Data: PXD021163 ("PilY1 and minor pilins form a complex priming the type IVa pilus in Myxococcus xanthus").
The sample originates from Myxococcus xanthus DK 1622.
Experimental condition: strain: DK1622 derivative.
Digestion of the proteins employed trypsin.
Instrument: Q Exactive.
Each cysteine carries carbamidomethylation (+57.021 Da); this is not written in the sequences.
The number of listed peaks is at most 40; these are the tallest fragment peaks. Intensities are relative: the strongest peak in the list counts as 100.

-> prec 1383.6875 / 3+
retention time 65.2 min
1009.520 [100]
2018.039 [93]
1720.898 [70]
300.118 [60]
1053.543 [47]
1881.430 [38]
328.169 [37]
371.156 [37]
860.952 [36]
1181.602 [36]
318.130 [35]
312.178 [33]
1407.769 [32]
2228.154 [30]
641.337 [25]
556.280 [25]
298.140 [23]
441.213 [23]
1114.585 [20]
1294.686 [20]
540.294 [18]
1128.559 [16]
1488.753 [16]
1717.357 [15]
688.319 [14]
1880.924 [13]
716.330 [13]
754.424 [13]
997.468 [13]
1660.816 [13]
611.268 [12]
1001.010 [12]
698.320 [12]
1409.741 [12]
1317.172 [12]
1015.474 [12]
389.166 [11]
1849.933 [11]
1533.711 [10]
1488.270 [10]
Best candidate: SETAPMVLDTEGTAIFEEPIPAEPTDLLQGNQLTVEHR 99%
Mods: none; Chemical formula: C180H286N46O64S; Precursor mass error: +3.5 ppm; Intensity explained: 89%; Bond coverage: 18 of 37; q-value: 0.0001; Source protein: Lipoprotein (MXAN_6709, Q1CXP7); Position in protein: 107-144; Protein's organism: Myxococcus xanthus; Observed mass: 4148.041 Da; Order taken from the database: S1-T3, P5-V7, D9-E11, G12-I15, F16-E18, P19-I20, P21-A22, P24-D26, G30-Q32, V35-E36, H37-R38
Matched peaks: {"312.178": "y2", "540.294": "y4", "641.337": "y5", "754.424": "y6", "1053.543": "y9", "1181.602": "y10", "1294.686": "y11", "1407.769": "y12", "1720.898": "y15", "860.952": "y15++", "1849.933": "y16", "2018.039": "y18", "1009.520": "y18++", "2228.154": "y20", "1114.585": "y20++", "1317.172": "y23++", "1488.270": "y27++", "1660.816": "y30++", "1717.357": "y31++", "1880.924": "y34++", "318.130": "b3", "389.166": "b4", "716.330": "b7", "1001.010": "y18-NH3++", "300.118": "b3-H2O", "371.156": "b4-H2O", "698.320": "b7-H2O", "298.140": "internal PAE", "328.169": "internal PMV", "556.280": "internal PMVLD", "611.268": "internal PAEPTD", "1881.430": "y34++ isotope"}